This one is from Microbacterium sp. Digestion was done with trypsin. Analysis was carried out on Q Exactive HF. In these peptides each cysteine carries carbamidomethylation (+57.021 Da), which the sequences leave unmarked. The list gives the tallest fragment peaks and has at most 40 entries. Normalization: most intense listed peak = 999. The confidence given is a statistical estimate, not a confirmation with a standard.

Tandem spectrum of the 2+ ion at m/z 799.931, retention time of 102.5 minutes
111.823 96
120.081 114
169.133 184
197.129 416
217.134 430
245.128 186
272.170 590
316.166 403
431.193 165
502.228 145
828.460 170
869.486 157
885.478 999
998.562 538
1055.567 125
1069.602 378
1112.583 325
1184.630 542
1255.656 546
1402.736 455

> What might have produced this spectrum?
VPFADALGELNTVPR
Estimated probability: 99%

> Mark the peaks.
272.170 = y2 | 828.460 = y7 | 885.478 = y8 | 998.562 = y9 | 1069.602 = y10 | 1184.630 = y11 | 1255.656 = y12 | 1402.736 = y13 | 197.129 = b2 | 169.133 = a2 | 217.134 = int(PF-CO) | 245.128 = int(PF) | 316.166 = int(PFA) | 431.193 = int(PFAD) | 502.228 = int(PFADA) | 120.081 = imm. F

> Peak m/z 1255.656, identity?
m/z 1255.656 is identified as y12, representing the last 12 residues (ADALGELNTVPR), charge 1+.

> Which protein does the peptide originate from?
6-phosphofructokinase (NMQ05_10515, A0ACD4B289, Microbacterium maritypicum), residues 317 to 331.

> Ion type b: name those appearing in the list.
b2.